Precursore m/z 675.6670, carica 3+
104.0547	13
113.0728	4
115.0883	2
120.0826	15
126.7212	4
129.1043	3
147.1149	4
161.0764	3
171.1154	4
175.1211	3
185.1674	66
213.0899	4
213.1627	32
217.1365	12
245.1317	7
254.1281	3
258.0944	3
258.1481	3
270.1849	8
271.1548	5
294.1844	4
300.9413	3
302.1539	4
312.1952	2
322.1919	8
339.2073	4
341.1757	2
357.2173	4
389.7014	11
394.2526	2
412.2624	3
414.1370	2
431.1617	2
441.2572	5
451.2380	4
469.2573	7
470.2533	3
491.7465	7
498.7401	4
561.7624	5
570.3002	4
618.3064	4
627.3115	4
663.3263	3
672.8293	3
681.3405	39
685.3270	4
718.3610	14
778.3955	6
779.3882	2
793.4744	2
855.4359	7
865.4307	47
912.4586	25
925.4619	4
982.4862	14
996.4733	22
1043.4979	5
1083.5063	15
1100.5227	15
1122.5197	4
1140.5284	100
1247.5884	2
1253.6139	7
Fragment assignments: {"y1 +K": 147.1149, "y2 +F": 294.1844, "y3 +F": 441.2572, "y4 +E": 570.3002, "y5 +D": 685.3270, "y7 +GL": 855.4359, "y8 +G": 912.4586, "y9 +M": 1043.4979, "y10 +G": 1100.5227, "y11 +F": 1247.5884, "y12++ +P": 672.8293, "b2 +NR": 271.1548, "b4 +PT": 469.2573, "b6 +PD": 681.3405, "b6++": 341.1757, "b7 +P": 778.3955, "b7++": 389.7014, "b8 +F": 925.4619, "b9 +G": 982.4862, "b9++": 491.7465, "y1-H2O": 129.1043, "b2-NH3": 254.1281, "b6-H2O": 663.3263, "int(PFG)": 302.1539, "imm(M)": 104.0547, "imm(F)": 120.0826}
Sequence: NRPTPDPFGMGGLDEFFK (99%)
Mods: none
Monoisotopic mass: 2023.9462 Da
Error: +16.3 ppm
Matched intensity: 33%
Backbone bonds with an ion: 13 of 17
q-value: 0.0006
Peptide ends: one end was not made by the enzyme

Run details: The sample: material: bacterial cells; medium: meat simulation medium; time: exponential growth phase. Protein cleavage by trypsin. How were the spectra acquired? On Q Exactive HF-X, using HCD.